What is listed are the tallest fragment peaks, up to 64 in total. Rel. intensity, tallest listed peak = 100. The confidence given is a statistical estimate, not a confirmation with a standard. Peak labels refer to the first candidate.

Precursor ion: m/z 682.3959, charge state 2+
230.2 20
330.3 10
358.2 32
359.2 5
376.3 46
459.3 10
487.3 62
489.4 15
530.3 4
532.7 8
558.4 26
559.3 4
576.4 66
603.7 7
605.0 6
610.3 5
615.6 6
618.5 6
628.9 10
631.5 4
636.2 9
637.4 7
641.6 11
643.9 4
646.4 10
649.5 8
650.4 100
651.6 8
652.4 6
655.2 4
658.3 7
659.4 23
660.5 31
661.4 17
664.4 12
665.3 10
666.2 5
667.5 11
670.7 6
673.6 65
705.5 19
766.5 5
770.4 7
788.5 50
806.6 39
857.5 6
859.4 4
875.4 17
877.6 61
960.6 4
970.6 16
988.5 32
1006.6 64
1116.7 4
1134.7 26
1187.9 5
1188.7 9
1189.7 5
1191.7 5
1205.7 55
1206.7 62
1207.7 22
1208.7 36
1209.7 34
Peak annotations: y3+ 576.4 | precursor-H2O++ 673.6 | y7+ 1006.6 | b2+ 487.3 | y6+ 877.6 | b5+ 788.5 | y1+ 376.3 | y5+ 806.6 | b1+ 358.2 | b7+ 988.5 | b3+ 558.4 | b4+ 659.4 | y4+ 705.5 | b6+ 875.4 | b7-H2O+ 970.6 | y2+ 489.4 | a1+ 330.3 | a2+ 459.3 | b5-H2O+ 770.4 | b6-H2O+ 857.5 | a3+ 530.3 | a7+ 960.6 | a4+ 631.5 | b3+ M+1 559.3
ID: (+229.16)-QEATESLK(+229.16)
Posterior probability: 99%
Share of listed intensity explained: 53%; Bonds covered: 7 of 7; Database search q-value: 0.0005; Taxon: Homo sapiens; Precursor neutral mass: 1362.777 Da; Order taken from the database: none

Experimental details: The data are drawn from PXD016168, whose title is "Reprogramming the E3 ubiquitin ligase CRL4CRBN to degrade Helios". The origin of the sample is Homo sapiens. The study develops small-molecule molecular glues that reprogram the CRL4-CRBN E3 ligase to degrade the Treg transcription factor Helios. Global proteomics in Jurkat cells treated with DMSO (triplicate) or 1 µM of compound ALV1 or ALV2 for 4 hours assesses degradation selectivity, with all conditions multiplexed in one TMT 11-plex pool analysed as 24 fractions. Digested with trypsin. Note that the data were acquired on Orbitrap Fusion Lumos with CID fragmentation. The fragment scans are low resolution (about ±0.5 m/z).